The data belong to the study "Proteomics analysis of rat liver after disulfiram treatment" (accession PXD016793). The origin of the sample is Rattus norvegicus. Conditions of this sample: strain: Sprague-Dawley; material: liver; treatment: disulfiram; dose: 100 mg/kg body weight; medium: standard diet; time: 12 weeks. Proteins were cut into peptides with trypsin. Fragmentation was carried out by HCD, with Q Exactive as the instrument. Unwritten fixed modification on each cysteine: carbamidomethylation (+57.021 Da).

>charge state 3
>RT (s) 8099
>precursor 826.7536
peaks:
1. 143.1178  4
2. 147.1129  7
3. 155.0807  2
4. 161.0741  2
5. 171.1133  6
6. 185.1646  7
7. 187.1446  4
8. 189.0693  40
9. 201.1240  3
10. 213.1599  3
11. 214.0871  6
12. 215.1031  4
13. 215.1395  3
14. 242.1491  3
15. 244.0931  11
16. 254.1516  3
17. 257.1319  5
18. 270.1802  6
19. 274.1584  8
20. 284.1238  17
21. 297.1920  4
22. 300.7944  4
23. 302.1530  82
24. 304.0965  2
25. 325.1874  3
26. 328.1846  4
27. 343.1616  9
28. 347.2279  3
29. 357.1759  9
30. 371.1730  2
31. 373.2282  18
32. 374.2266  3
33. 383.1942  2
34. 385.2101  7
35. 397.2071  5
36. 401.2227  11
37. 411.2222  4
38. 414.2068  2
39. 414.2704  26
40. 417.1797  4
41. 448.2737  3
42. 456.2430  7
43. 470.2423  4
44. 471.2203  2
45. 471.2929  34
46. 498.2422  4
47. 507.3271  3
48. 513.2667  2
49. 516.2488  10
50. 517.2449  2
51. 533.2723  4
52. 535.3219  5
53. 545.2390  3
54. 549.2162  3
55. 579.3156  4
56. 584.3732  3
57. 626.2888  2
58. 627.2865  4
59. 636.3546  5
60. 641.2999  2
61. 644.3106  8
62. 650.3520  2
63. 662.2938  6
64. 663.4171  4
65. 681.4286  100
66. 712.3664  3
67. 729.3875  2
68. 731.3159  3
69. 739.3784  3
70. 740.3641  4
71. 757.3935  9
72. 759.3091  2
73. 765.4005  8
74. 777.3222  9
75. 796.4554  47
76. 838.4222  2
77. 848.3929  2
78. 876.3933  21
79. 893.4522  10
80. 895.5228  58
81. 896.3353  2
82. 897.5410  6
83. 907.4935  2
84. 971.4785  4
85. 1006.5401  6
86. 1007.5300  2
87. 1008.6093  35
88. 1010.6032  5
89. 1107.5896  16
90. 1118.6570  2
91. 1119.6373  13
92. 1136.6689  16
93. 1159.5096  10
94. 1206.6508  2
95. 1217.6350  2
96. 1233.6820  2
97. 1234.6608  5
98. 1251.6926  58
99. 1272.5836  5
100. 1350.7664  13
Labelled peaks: [(147.1129, "y1"), (347.2279, "y3"), (448.2737, "y4"), (636.3546, "y6"), (765.4005, "y7"), (893.4522, "y8"), (1006.5401, "y9"), (1107.5896, "y10"), (1206.6508, "y11"), (155.0807, "b2"), (549.2162, "b5"), (662.2938, "b6"), (777.3222, "b7"), (876.3933, "b8"), (1159.5096, "b11"), (1272.5836, "b12"), (759.3091, "b7-H2O"), (848.3929, "a8")]
Candidate: PGACYIDVPADLVTLQESTTSIK
Certainty: probable, 90%
Modified residues: only the fixed ones; Molecular formula: C108H176N26O38S; Monoisotopic mass: 2477.2360 Da; Error: +1.2 ppm; Explained intensity: 13%; Cleavages seen: 15 of 22; Species: Rattus norvegicus; Residues whose order the peaks leave open: P1-G2, A3-Y5, P9-D11, S18-T19, S21-I22